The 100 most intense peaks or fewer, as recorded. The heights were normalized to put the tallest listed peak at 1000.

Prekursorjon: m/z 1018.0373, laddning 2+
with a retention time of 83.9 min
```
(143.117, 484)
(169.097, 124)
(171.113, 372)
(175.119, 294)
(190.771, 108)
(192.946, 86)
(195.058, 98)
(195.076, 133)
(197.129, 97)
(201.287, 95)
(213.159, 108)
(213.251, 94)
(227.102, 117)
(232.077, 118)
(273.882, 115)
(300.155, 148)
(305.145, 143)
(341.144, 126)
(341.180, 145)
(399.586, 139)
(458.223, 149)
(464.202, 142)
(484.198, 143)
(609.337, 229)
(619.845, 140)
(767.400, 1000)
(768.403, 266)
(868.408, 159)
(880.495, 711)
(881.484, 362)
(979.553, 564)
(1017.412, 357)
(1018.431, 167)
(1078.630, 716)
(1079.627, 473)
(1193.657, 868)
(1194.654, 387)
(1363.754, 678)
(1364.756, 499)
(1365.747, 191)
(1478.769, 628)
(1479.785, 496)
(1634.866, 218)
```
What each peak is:
| m/z | ion |
|---|---|
| 143.117 | a2 |
| 171.113 | b2 |
| 175.119 | y1 |
| 213.159 | int(VI) |
| 300.155 | b3 |
| 458.223 | b5 |
| 609.337 | y5 |
| 767.400 | y7 |
| 768.403 | y7 iso1 |
| 880.495 | y8 |
| 979.553 | y9 |
| 1078.630 | y10 |
| 1079.627 | y10 iso1 |
| 1193.657 | y11 |
| 1194.654 | y11 iso1 |
| 1363.754 | y13 |
| 1364.756 | y13 iso1 |
| 1478.769 | y14 |
| 1479.785 | y14 iso1 |
| 1634.866 | y16 |
Suggested sequence: AVETGVDGLDVVIGTSSFLR - 99%
Modified residues: none | Molecular formula: C89H147N23O31 | Calculated mass: 2034.0633 Da | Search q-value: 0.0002 | Organism: Madurella mycetomatis | Neutral mass: 2034.060 Da | Specificity: one end was not made by the enzyme | Order taken from the database: A1-V2, G8-L9, G14-T15, S16-L19

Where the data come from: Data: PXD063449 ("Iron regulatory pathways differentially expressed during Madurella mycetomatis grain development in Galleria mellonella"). Source organism: Madurella mycetomatis. Conditions of this sample: strain: MM55; material: mycelia; treatment: iron limitation; time: 7 days; medium: iron-deplete yeast nitrogen base with glucose and glutamine, pH 6.5; extract: SDS lysate, FASP tryptic digest. Digestion of the proteins employed trypsin. Instrument: Q Exactive, HCD.